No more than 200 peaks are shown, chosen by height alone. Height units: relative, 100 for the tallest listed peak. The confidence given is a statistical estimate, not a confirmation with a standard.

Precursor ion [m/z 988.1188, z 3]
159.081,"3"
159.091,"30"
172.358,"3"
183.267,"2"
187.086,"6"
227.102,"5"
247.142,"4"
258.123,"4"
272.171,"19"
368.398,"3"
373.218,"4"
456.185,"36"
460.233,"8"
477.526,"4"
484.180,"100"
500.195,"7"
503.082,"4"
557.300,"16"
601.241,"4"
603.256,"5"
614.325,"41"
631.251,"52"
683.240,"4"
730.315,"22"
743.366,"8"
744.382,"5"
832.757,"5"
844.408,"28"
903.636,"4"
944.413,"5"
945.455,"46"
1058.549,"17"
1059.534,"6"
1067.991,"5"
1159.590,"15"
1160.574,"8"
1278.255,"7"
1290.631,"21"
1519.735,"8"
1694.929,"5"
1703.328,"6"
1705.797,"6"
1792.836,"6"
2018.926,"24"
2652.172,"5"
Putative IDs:
  [Gln->pyro-Glu]-QDAWFVVDPESGETQMTLTTEGPSTPR (0.99)
Calculated mass: 2961.3338 Da
Precursor error: +0.2 ppm
Matched intensity: 85%
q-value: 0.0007
Marked peaks: b4 484.18, b5 631.25, y9 945.46, y6 614.33, a4 456.19, imm. W 159.09, y8 844.41, y19 2018.93, b6 730.32, y12 1290.63, y2 272.17, y10 1058.55, y5 557.30, y11 1159.59, y14 1519.74, y7 743.37, internal PESGE 500.20, y17 1792.84, y16 1705.80, internal PE 227.10, b8 944.41, a5 603.26, internal AW 258.12, internal PESGET 601.24, y3 373.22, internal FV 247.14

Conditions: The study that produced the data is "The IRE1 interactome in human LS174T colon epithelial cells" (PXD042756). The sample material stems from Homo sapiens. Conditions of this sample: strain: LS174T; material: colon epithelial cell line. Proteins were subjected to digestion with trypsin. Instrument for these spectra: Q Exactive. Processing: isotope clusters collapsed and converted to charge 1; other peaks left as measured.